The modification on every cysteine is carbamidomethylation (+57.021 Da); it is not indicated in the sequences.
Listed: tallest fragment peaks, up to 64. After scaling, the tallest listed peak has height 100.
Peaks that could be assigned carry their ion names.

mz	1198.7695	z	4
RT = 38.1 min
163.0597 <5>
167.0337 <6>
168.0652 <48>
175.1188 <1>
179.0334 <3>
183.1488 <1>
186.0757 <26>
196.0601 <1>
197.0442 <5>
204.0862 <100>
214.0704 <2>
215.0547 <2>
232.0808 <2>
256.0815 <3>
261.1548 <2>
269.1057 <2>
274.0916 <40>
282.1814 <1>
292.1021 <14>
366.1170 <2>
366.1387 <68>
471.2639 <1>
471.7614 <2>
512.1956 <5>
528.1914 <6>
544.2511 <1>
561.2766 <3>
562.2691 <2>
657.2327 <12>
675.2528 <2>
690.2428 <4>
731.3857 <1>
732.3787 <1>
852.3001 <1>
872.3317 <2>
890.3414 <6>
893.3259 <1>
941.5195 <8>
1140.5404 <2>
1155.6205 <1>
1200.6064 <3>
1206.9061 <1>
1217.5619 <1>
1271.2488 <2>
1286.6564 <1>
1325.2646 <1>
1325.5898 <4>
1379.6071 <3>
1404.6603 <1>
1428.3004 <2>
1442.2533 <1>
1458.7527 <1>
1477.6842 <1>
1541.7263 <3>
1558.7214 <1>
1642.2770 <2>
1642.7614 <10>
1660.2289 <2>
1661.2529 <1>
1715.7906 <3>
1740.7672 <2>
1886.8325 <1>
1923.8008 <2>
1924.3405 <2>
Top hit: no reliable match
Neutral mass: 4791.049 Da

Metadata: Proteins were subjected to digestion with trypsin. Fragmented using HCD.